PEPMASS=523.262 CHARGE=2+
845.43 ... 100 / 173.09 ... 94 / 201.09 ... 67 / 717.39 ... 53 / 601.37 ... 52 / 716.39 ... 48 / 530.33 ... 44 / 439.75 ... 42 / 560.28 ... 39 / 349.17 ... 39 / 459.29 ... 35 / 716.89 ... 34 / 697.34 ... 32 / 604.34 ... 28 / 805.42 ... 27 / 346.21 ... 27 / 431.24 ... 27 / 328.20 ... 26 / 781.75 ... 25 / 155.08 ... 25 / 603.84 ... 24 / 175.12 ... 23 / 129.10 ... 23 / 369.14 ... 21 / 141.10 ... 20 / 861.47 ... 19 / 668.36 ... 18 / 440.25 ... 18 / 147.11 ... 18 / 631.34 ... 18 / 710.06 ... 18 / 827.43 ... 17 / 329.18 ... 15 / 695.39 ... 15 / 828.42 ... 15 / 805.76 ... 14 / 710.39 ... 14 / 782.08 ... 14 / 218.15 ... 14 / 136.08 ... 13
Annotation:
147.11: y1 +K
218.15: y2 +A
346.21: y3 +Q
459.29: y4 +L
530.33: y5 +A
601.37: y6 +A
716.39: y7 +D
845.43: y8 +E
201.09: b2 +AE
129.10: y1-18
328.20: y3-18
329.18: y3-17
827.43: y8-18
173.09: a2
Suggested sequence: AEEDAALQAK
Posterior probability: 0.99
Elemental formula: C43H72N12O18; Calculated mass: 1044.5088 Da; Share of listed intensity explained: 48%; Bonds covered: 8 of 9; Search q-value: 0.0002; Protein match: Treacle protein (TCOF1, Q13428)

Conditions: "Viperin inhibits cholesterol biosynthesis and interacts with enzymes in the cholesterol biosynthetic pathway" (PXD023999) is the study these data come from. Material from Homo sapiens was analysed. Conditions of this sample: strain: HEK293T; material: cells; genotype: 3x-FLAG empty vector; treatment: anti-FLAG pull-down; extract: anti-FLAG immunoprecipitation. For digestion, trypsin was used. Run on Orbitrap Fusion, fragmented with HCD.